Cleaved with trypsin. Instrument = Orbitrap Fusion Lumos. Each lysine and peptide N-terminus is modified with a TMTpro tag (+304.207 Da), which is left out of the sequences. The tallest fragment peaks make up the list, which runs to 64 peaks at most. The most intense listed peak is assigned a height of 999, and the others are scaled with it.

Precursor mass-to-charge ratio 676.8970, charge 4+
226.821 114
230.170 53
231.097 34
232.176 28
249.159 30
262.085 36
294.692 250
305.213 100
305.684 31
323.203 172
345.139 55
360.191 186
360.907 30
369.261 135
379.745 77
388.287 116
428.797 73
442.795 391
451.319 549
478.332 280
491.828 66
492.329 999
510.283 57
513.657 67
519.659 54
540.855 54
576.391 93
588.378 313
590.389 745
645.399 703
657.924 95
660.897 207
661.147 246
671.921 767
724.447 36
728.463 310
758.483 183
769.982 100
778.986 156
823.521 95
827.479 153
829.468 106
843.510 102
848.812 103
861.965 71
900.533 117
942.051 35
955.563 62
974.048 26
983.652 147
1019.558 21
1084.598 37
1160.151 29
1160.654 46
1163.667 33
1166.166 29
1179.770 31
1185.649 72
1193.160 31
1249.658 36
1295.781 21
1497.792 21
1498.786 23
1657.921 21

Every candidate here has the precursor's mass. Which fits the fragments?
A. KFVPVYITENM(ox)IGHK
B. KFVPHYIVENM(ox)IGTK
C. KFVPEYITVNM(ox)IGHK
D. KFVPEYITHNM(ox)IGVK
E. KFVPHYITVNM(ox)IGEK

Choose A, KFVPVYITENM(ox)IGHK.

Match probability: 99%
Ion assignments: 451.319 y1 +K, 588.378 y2 +H, 294.692 y2 2+, 645.399 y3 +G, 323.203 y3 2+, 758.483 y4 +I, 379.745 y4 2+, 1019.558 y6 +NM(ox), 510.283 y6 2+, 1249.658 y8 +TE, 369.261 b1 2+ +K, 442.795 b2 2+ +F, 983.652 b3 +V, 492.329 b3 2+, 540.855 b4 2+ +P, 1179.770 b5 +V, 590.389 b5 2+, 671.921 b6 2+ +Y, 728.463 b7 2+ +I, 778.986 b8 2+ +T, 843.510 b9 2+ +E, 900.533 b10 2+ +N, 974.048 b11 2+ +M(ox), 955.563 y6-CH4SO, 1084.598 y7-CH4SO, 1185.649 y8-CH4SO, 1657.921 y12-CH4SO, 769.982 b8-H2O 2+, 660.897 prec-CH4SO 4+, 231.097 int. TE, 262.085 int. NM(ox), 345.139 int. TEN, 360.191 int. PVY, 305.213 tag ion, 661.147 prec-CH4SO 4+ 13C